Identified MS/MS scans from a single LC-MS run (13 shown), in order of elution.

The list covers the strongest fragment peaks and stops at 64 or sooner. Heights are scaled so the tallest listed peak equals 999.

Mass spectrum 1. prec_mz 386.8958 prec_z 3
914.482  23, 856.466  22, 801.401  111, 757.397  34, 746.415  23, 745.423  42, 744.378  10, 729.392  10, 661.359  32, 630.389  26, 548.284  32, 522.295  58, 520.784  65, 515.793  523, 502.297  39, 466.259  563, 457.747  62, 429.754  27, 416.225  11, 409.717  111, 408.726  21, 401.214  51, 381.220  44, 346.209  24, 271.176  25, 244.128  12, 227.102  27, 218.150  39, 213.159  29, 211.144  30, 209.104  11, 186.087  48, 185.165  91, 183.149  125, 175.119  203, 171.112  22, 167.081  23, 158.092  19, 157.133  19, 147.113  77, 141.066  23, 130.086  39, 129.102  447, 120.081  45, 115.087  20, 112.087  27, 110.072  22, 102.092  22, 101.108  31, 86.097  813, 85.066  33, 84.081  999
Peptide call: KVLGGRFPER
Chance of being right: 99%
PTMs: none; Elemental formula: C52H87N17O13; Precursor error: -1.2 ppm; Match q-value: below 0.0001
Annotation: [(84.081, "immonium K-NH3"), (86.097, "immonium L/I"), (101.108, "a1"), (112.087, "immonium R-NH3"), (120.081, "immonium F"), (158.092, "y1-NH3"), (175.119, "y1"), (185.165, "int VL-CO"), (211.144, "b2-NH3"), (213.159, "int VL"), (227.102, "int PE"), (381.220, "prec-NH3+++"), (401.214, "y3"), (409.717, "y7++"), (457.747, "y8-NH3++"), (466.259, "y8++"), (515.793, "y9++"), (548.284, "y4"), (744.378, "y6-NH3"), (801.401, "y7-NH3"), (914.482, "y8-NH3")]
Probable second peptide in the scan: IGGAIDKGVGAAK, charge 3, m/z 386.23; its peaks: y1 147.113, b2 171.112, y2 218.150, y4 346.209, y6 502.297, y7 630.389, y8 745.423

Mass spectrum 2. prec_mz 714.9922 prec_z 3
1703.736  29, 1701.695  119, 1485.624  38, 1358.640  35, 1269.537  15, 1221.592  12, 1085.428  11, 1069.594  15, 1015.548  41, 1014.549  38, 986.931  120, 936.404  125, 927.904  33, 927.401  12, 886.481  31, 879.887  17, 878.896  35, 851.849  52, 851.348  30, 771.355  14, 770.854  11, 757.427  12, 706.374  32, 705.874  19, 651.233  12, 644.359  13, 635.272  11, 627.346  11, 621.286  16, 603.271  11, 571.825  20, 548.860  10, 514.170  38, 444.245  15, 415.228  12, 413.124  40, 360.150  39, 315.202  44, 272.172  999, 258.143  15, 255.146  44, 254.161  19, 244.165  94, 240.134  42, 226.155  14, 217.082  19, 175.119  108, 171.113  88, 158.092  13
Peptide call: AVSETDLADRYHTHC(cam)DPR
Chance of being right: 99%
PTMs: carbamidomethylation on C15; Elemental formula: C88H135N29O32S; Precursor error: -0.0 ppm; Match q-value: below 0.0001
Annotation: [(158.092, "y1-NH3"), (171.113, "b2"), (175.119, "y1"), (217.082, "int SE"), (240.134, "b3-H2O"), (254.161, "y2-H2O"), (255.146, "y2-NH3"), (258.143, "b3"), (272.172, "y2"), (413.124, "int HC(cam)D"), (514.170, "int THC(cam)D"), (603.271, "b6"), (621.286, "y9++"), (770.854, "y12++"), (771.355, "y12++ M+1"), (878.896, "b15++"), (927.401, "b16-H2O++"), (927.904, "b16-NH3++"), (936.404, "b16++"), (986.931, "y16++"), (1221.592, "b11"), (1358.640, "b12")]
Probable second peptide in the scan: ASQKQEITVEAPK, charge 2, m/z 714.89; its peaks: y2 244.165, y3 315.202, b4 415.228, y4 444.245, y6 644.359, y9 1014.549

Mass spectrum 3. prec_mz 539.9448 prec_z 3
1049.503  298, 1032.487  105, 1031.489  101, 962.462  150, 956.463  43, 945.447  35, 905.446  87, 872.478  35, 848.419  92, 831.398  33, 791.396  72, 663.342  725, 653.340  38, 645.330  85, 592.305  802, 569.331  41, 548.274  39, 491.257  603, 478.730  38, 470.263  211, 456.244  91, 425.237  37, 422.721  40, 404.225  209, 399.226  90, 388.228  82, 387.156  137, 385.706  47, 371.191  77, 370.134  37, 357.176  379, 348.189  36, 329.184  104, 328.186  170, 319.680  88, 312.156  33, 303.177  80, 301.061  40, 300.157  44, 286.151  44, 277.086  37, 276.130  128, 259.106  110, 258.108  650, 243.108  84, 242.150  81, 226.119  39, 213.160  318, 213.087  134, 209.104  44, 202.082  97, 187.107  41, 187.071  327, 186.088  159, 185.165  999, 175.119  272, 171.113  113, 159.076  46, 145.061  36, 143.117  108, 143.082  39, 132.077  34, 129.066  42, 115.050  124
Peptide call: VIDAAVSGGGQATSTQR
Chance of being right: 99%
PTMs: none; Elemental formula: C65H112N22O26; Precursor error: +0.5 ppm; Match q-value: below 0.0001
Annotation: [(115.050, "int GG"), (143.082, "int AA"), (143.117, "int AV-CO"), (145.061, "int SG"), (159.076, "int DA-CO"), (171.113, "int AV"), (175.119, "y1"), (185.165, "a2"), (186.088, "int GQ"), (187.071, "int DA"), (187.107, "int VS"), (202.082, "int SGG"), (213.160, "b2"), (242.150, "int AAV"), (243.108, "int GGQ"), (258.108, "int DAA"), (286.151, "y2-NH3"), (300.157, "int IDA"), (303.177, "y2"), (328.186, "b3"), (329.184, "int AAVS"), (357.176, "int DAAV"), (371.191, "int IDAA"), (399.226, "b4"), (404.225, "y3"), (470.263, "b5"), (491.257, "y4"), (569.331, "b6"), (592.305, "y5"), (645.330, "y6-H2O"), (663.342, "y6"), (791.396, "y7"), (831.398, "y8-NH3"), (848.419, "y8"), (905.446, "y9"), (945.447, "y10-NH3"), (962.462, "y10"), (1031.489, "y11-H2O"), (1032.487, "y11-H2O M+1"), (1049.503, "y11")]

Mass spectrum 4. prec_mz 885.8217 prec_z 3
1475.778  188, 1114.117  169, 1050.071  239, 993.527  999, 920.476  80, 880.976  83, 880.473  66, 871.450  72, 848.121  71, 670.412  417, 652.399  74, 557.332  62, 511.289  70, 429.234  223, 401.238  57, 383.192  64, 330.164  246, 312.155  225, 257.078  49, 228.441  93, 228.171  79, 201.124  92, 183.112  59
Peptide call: ISEVKLPEGVKPAMDRDFVIANVK
Chance of being right: 90%
PTMs: none; Elemental formula: C119H199N31O35S; Precursor error: -1.2 ppm; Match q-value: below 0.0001
Annotation: [(183.112, "b2-H2O"), (201.124, "b2"), (228.171, "y2-H2O"), (312.155, "b3-H2O"), (330.164, "b3"), (383.192, "int PEGV"), (401.238, "a4"), (429.234, "b4"), (511.289, "int PEGVK"), (557.332, "b5"), (652.399, "b6-H2O"), (670.412, "b6"), (880.473, "y16++"), (880.976, "y16++ M+1"), (993.527, "y18++"), (1050.071, "y19++"), (1114.117, "y20++"), (1475.778, "y13")]

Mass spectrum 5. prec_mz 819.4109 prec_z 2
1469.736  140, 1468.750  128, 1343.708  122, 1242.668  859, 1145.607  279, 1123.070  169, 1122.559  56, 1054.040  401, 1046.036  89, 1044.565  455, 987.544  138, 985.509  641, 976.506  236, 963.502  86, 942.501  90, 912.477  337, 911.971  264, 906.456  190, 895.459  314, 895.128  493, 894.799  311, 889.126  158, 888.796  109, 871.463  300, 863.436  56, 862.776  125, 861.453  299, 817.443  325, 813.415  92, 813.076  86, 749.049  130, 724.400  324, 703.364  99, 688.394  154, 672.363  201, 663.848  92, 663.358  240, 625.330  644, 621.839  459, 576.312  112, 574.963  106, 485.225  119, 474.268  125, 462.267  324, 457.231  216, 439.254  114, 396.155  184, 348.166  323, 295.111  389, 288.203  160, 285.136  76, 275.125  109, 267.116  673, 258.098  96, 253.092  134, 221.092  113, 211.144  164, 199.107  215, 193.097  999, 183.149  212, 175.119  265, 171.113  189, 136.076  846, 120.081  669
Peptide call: MYTPTGGIETLGELR
Chance of being right: 99%
PTMs: none; Elemental formula: C71H116N18O24S; Precursor error: -3.5 ppm; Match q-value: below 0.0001
Annotation: [(136.076, "immonium Y"), (175.119, "y1"), (267.116, "a2"), (288.203, "y2"), (295.111, "b2"), (396.155, "b3"), (474.268, "y4"), (621.839, "y12++"), (663.358, "y13-H2O++"), (663.848, "y13-NH3++"), (672.363, "y13++"), (688.394, "y6"), (817.443, "y7"), (987.544, "y9"), (1044.565, "y10"), (1145.607, "y11"), (1242.668, "y12"), (1343.708, "y13")]

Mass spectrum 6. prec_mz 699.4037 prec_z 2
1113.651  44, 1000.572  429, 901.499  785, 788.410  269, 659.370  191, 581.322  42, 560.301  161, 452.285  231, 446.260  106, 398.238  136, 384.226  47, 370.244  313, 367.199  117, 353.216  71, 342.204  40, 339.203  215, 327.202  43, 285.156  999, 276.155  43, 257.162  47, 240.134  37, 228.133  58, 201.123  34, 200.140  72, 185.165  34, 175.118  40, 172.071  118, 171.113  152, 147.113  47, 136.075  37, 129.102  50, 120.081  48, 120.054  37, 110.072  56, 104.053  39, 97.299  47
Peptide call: LGNLVLEVNGLEK
Chance of being right: 99%
PTMs: none; Elemental formula: C62H108N16O20; Precursor error: +0.2 ppm; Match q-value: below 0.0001
Annotation: [(129.102, "y1-H2O"), (147.113, "y1"), (171.113, "b2"), (172.071, "int GN"), (200.140, "int NL-CO"), (228.133, "int NL"), (257.162, "a3"), (276.155, "y2"), (285.156, "b3"), (327.202, "int NLV"), (342.204, "int VLE"), (370.244, "a4"), (384.226, "int GNLV"), (398.238, "b4"), (446.260, "y4"), (560.301, "y5"), (659.370, "y6"), (788.410, "y7"), (901.499, "y8"), (1000.572, "y9"), (1113.651, "y10")]

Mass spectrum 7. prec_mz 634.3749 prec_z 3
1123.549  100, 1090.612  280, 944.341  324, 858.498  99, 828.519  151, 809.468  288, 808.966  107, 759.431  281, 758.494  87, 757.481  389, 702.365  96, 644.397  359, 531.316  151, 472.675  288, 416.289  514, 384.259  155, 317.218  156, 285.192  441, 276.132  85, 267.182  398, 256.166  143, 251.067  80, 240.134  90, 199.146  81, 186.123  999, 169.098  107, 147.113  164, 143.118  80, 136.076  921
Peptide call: GKVVGIEKDFAIIDVGLK
Chance of being right: 99%
PTMs: none; Elemental formula: C88H149N21O25; Precursor error: -0.3 ppm; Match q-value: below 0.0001
Annotation: [(147.113, "y1"), (169.098, "b2-NH3"), (186.123, "b2"), (199.146, "int VV"), (256.166, "int VVG"), (267.182, "b3-H2O"), (285.192, "b3"), (317.218, "y3"), (384.259, "b4"), (416.289, "y4"), (531.316, "y5"), (644.397, "y6"), (757.481, "y7"), (759.431, "y14++"), (808.966, "y15++"), (828.519, "y8"), (858.498, "y16++"), (1090.612, "y10")]

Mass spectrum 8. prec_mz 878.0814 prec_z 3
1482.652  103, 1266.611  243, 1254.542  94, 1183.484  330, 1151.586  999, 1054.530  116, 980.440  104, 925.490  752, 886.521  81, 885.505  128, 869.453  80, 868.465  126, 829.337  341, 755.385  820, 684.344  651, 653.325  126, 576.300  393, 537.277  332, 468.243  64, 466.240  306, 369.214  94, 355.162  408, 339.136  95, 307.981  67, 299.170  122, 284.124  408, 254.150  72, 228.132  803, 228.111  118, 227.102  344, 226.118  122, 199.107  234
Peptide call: GVAAPQEPDWSDLDPEGLAFAYQR
Chance of being right: 99%
PTMs: none; Elemental formula: C118H170N30O39; Precursor error: -0.7 ppm; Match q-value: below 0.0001
Annotation: [(199.107, "int EP-CO"), (226.118, "int PQ"), (227.102, "int EP"), (228.132, "b3"), (284.124, "int PEG"), (299.170, "b4"), (355.162, "int PQE"), (466.240, "y3"), (468.243, "int PEGLA"), (537.277, "y4"), (576.300, "y10++"), (653.325, "b7"), (684.344, "y5"), (755.385, "y6"), (868.465, "y7"), (925.490, "y8"), (1054.530, "y9"), (1151.586, "y10"), (1266.611, "y11")]

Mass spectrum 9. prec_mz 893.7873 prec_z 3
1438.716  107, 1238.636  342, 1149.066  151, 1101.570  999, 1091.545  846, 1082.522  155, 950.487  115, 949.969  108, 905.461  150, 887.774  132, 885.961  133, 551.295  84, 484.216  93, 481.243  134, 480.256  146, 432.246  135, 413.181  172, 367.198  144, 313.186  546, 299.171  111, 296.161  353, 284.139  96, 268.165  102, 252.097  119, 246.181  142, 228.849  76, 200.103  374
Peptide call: QALANPWEAFLEAHPVGSTVEGEVK
Chance of being right: 90%
PTMs: none; Elemental formula: C121H183N31O38; Precursor error: +2.3 ppm; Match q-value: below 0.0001
Annotation: [(200.103, "b2"), (246.181, "y2"), (284.139, "int PW"), (296.161, "b3-NH3"), (299.171, "int LAN"), (313.186, "b3"), (367.198, "b4-NH3"), (413.181, "int PWE"), (432.246, "y4"), (480.256, "b5-H2O"), (481.243, "b5-NH3"), (484.216, "int PWEA"), (551.295, "y11++"), (887.774, "prec-H2O+++"), (905.461, "y9"), (949.969, "y18++"), (1091.545, "y20++"), (1101.570, "y11"), (1238.636, "y12"), (1438.716, "y14")]

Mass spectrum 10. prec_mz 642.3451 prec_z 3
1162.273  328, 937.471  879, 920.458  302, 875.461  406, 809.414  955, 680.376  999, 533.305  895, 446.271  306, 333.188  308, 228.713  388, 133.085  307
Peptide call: KQGVVESFLQEFSLGTR
Chance of being right: 90%
PTMs: none; Elemental formula: C86H137N23O27; Precursor error: +4.2 ppm; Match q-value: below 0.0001
Annotation: [(333.188, "y3"), (446.271, "y4"), (533.305, "y5"), (680.376, "y6"), (809.414, "y7"), (875.461, "b8"), (920.458, "y8-NH3"), (937.471, "y8")]

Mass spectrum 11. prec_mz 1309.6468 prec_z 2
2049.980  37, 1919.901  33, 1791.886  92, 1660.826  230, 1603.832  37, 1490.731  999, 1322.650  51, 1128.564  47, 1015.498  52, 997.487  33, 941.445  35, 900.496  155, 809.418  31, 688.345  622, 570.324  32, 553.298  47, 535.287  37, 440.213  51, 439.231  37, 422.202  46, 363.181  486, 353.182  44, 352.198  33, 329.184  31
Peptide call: QIQSLEQMGIPAGSYDLVPLDGMR
Chance of being right: 90%
PTMs: none; Elemental formula: C113H184N30O37S2; Precursor error: -3.4 ppm; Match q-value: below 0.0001
Annotation: [(329.184, "int IQS"), (352.198, "b3-H2O"), (353.182, "b3-NH3"), (363.181, "y3"), (439.231, "b4-H2O"), (440.213, "b4-NH3"), (553.298, "b5-NH3"), (570.324, "b5"), (688.345, "y6"), (809.418, "b7-H2O"), (900.496, "y8"), (941.445, "b8-NH3"), (997.487, "b9-H2O"), (1015.498, "b9"), (1128.564, "b10"), (1322.650, "y12"), (1490.731, "y14"), (1603.832, "y15"), (1660.826, "y16"), (1791.886, "y17"), (1919.901, "y18")]

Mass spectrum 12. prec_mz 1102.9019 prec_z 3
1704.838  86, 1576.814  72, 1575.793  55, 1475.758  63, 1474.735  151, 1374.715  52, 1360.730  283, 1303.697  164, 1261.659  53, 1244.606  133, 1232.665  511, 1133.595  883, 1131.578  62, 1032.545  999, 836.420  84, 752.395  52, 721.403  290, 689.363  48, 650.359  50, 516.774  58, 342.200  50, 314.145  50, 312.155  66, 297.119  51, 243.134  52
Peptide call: QGQSLDYDKLILEVETNGAVTPVDAVAYAAR
Chance of being right: 90%
PTMs: none; Elemental formula: C145H232N38O50; Precursor error: +1.8 ppm; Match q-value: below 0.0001
Annotation: [(243.134, "int LE"), (297.119, "b3-NH3"), (312.155, "int PVD"), (314.145, "b3"), (342.200, "int LEV"), (516.774, "y10++"), (650.359, "y6"), (721.403, "y7"), (752.395, "b13++"), (836.420, "y8"), (1032.545, "y10"), (1133.595, "y11"), (1232.665, "y12"), (1244.606, "b11-NH3"), (1261.659, "b11"), (1303.697, "y13"), (1360.730, "y14"), (1374.715, "b12"), (1575.793, "y16"), (1704.838, "y17")]

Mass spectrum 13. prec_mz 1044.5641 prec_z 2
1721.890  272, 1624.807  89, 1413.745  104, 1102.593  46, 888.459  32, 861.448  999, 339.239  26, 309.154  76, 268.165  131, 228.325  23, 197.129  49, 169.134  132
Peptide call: GLPVPPNPVDLTPLETLC(cam)R
Chance of being right: 90%
PTMs: carbamidomethylation on C18; Elemental formula: C93H154N24O28S; Precursor error: +2.5 ppm; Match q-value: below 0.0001
Annotation: [(169.134, "int PV-CO"), (197.129, "int PV"), (268.165, "b3"), (309.154, "int PPN"), (861.448, "y15++"), (888.459, "y7"), (1102.593, "y9"), (1413.745, "y12"), (1721.890, "y15")]

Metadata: Sample from Caulobacter vibrioides. The sample: strain: NA1000 derivative; material: cells; extract: anti-FLAG co-immunoprecipitation after formaldehyde crosslinking. Digestion was done with trypsin. Setup: Q Exactive Plus, HCD.